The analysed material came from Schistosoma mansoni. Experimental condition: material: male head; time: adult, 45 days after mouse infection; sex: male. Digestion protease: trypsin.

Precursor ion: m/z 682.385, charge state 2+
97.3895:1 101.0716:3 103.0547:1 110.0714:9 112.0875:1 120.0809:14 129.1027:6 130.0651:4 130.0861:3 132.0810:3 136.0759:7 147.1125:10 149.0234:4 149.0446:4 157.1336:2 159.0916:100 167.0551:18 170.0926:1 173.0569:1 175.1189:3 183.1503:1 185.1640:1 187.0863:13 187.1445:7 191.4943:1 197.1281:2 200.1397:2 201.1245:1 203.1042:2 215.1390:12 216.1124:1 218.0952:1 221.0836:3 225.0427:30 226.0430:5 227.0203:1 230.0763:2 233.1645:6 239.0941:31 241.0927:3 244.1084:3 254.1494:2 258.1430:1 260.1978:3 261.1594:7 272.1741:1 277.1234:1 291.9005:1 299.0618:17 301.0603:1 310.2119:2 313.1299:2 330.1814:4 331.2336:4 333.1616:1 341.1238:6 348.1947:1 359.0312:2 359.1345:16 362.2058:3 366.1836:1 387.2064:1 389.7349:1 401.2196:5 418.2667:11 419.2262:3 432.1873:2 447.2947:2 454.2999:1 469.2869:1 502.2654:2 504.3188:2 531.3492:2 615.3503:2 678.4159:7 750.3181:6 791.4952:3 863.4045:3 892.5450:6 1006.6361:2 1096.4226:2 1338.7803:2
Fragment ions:
147.1125	y1 +K
260.1978	y2 +L
331.2336	y3 +A
418.2667	y4 +S
531.3492	y5 +L
678.4159	y6 +F
791.4952	y7 +I
892.5450	y8 +T
173.0569	b2 +DG
359.1345	b3 +W
129.1027	y1-H2O
130.0861	y1-NH3
341.1238	b3-H2O
362.2058	internal TIF
401.2196	internal WLT
419.2262	internal FLSA
120.0809	F immonium
159.0916	W immonium
Best match: DGWLTIFLSALK
P(correct): 99%
PTMs: none
Theoretical neutral mass: 1362.7547 Da
Matched intensity: 43%
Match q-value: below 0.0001
From protein: Aha1_N domain-containing protein (G4V7D8)
Organism: Schistosoma mansoni
Measured neutral mass: 1362.755 Da